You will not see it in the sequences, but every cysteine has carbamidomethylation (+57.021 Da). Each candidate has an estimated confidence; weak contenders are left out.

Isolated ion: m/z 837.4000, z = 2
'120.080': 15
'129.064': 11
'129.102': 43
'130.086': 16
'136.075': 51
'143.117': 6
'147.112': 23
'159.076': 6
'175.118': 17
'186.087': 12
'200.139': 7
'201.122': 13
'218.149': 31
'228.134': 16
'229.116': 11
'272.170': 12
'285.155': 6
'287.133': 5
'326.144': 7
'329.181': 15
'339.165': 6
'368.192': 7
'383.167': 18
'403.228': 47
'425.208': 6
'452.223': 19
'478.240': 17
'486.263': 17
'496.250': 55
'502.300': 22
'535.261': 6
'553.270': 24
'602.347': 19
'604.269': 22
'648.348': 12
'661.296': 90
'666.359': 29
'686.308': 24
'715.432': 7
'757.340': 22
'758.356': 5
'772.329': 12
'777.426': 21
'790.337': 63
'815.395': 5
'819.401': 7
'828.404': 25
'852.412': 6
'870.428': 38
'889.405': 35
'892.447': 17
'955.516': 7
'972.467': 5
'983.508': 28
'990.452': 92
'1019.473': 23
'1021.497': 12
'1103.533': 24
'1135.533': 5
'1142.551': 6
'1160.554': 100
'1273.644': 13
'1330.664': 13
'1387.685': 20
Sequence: GAGTGGLGLTVEGPCEAQ
Conf.: 0.55
Lower-ranked matches: MGGSFRGAFSNSEKAK (0.15)
More than one sequence is compatible with the scan.
Observed mass: 1672.785 Da
Marked peaks under the best match: 129.064 b_2 | 186.087 b_3 | 287.133 b_4 | 326.144 b_5-H2O | 383.167 b_6-H2O | 496.250 b_7-H2O | 553.270 b_8-H2O | 666.359 b_9-H2O | 828.404 precursor-H2O++

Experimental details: The sample analysed here came from Homo sapiens. Sample conditions: material: glioblastoma cell line cells. Fragmentation by HCD.